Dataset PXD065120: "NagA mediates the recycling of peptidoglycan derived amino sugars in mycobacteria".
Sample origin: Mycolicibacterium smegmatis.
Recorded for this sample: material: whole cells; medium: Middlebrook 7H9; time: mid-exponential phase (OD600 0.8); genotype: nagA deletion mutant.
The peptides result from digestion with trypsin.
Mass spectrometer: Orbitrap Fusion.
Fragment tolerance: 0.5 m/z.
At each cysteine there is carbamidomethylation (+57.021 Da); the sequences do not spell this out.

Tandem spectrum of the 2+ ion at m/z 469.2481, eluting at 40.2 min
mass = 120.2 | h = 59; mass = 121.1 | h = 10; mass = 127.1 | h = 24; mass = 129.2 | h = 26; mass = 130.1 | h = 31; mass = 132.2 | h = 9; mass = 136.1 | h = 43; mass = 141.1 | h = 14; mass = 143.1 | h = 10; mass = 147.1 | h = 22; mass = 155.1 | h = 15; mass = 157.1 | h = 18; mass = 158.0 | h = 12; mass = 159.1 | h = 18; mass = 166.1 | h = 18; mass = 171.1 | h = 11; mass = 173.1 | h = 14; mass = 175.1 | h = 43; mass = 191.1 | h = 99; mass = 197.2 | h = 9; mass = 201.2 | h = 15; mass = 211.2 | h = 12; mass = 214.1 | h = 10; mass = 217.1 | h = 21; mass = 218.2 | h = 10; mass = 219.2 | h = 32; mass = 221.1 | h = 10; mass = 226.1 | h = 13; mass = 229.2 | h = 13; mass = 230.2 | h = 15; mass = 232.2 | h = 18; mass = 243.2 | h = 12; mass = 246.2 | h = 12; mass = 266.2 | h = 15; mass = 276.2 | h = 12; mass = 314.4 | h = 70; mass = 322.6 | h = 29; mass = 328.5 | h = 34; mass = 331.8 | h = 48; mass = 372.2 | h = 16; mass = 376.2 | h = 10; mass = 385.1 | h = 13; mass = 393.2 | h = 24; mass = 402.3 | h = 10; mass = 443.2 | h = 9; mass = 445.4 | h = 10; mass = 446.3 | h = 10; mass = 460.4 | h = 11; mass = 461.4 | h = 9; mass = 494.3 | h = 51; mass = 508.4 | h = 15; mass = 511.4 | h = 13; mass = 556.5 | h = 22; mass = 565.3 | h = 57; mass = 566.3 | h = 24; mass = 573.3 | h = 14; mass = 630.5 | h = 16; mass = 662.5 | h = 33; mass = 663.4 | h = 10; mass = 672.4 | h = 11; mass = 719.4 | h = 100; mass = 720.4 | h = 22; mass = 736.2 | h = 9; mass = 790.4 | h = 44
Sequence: FAGPATFAR
Assignment confidence: confident
Elemental formula: C44H64N12O11
Calculated monoisotopic mass: 936.4818 Da
Intensity explained: 45%
Bonds covered: 8 of 8
Protein match: Agmatinase (MSMEI_4349, I7GDH8)
What each peak is: 157.1 = y1-H2O, 175.1 = y1, 191.1 = a2, 219.2 = b2, 229.2 = y2-NH3, 246.2 = y2, 276.2 = b3, 331.8 = y6²⁺, 376.2 = y3-NH3, 393.2 = y3, 460.4 = precursor-H2O²⁺, 494.3 = y4, 565.3 = y5, 566.3 = y5 iso1, 662.5 = y6, 663.4 = y6 iso1, 719.4 = y7, 720.4 = y7 iso1, 790.4 = y8